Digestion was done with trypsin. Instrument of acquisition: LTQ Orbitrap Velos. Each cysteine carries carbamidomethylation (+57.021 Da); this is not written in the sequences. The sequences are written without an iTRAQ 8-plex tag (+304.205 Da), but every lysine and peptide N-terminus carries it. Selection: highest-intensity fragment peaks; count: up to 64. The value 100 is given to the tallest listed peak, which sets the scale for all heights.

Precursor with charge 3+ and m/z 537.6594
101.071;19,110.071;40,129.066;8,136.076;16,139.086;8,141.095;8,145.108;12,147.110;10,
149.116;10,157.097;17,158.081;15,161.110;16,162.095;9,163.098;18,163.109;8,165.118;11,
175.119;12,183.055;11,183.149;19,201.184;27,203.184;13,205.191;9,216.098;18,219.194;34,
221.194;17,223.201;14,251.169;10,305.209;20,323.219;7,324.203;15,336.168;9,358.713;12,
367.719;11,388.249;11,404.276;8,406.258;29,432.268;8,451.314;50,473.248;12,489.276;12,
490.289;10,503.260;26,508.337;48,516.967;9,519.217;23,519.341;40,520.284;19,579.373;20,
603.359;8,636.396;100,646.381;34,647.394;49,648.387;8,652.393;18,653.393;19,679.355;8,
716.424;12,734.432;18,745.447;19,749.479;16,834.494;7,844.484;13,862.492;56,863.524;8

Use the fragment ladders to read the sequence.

Neutral mass 1609.956 Da (precursor m/z 537.6594, 3+).

Reading the y ions from the C-terminus, with water plus a proton (19.018) as the start:
y1 451.314: +432.296 = K(+304.21)
y2 508.337: +57.023 = G
y3 579.373: +71.036 = A
y4 636.396: +57.023 = G
y5 749.479: +113.083 = L/I
Whole peptide (MH+) minus the last y ion: 861.48 = a stretch that the mass alone does not identify

b series | from N-terminus | start H+ (1.007):
b1 406.258: +405.251 = T with the terminal +304.21
b2 519.341: +113.083 = L/I
b3 647.394: +128.053 = Q
b4 734.432: +87.038 = S
b5 862.492: +128.060 = Q

The spectrum is assigned to TLQSQIGAGK, calculated mass 1609.961 Da. Note that the steps do not separate L from I.

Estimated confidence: 99%
Fragment annotation:
  451.31 y1
  508.34 y2
  579.37 y3
  636.40 y4
  749.48 y5
  603.36 y9++
  406.26 b1
  519.34 b2
  647.39 b3
  734.43 b4
  862.49 b5
  716.42 b4-H2O
  844.48 b5-H2O
  834.49 a5
  101.07 imm. Q
  305.21 intact tag